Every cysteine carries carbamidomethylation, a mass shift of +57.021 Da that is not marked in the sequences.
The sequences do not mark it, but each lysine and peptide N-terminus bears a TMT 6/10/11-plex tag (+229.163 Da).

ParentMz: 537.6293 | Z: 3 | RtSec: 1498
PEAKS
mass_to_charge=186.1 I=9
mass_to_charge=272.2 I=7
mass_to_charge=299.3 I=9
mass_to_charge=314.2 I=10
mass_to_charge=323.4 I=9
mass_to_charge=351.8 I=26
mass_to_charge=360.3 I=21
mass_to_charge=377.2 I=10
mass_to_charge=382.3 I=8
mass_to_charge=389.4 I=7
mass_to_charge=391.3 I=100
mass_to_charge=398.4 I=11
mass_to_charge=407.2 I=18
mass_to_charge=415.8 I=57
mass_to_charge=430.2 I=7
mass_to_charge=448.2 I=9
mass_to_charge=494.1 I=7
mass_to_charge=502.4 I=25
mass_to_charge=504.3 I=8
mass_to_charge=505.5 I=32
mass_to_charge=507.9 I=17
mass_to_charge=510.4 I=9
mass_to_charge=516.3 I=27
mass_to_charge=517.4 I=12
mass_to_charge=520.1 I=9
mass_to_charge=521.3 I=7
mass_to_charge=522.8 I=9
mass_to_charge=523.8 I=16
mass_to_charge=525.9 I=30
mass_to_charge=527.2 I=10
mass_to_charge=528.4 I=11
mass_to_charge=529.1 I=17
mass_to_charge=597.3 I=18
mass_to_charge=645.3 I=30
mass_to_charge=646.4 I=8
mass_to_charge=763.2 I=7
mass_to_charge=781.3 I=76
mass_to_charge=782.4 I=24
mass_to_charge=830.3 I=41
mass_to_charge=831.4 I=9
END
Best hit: VTSQGQPSPVEPR, probability 99%
Mods: only the fixed ones; Formula: C66[13C]4H116N19[15N]O23; Calculated monoisotopic mass: 1609.8627 Da; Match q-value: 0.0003; Source protein: Ral GTPase-activating protein subunit alpha-2 (RALGAPA2, Q2PPJ7); Taxon: Homo sapiens; Residues whose order the peaks leave open: V1-T2, S3-Q4, G5-Q6, P7-S8, P9-E11, P12-R13
Explained peaks: 272.2 y2, 299.3 y5++, 382.3 y7-H2O++, 391.3 y7++, 415.8 b6++, 430.2 b2, 507.9 b8++, 597.3 y5, 645.3 b4, 646.4 b4 M+1, 763.2 y7-H2O, 781.3 y7, 782.4 y7 M+1, 830.3 b6, 831.4 b6 M+1

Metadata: The biological source of the sample is Homo sapiens. Recorded for this sample: run type: fraction series; material: hiPSC-derived pancreatic endocrine cells and adult pancreatic islets (mixed in TMT pool); extract: basic pH reversed-phase peptide fraction. Cleaved with trypsin. Run on Orbitrap Fusion, fragmented with CID. Expect fragment mass errors of up to 0.5 m/z.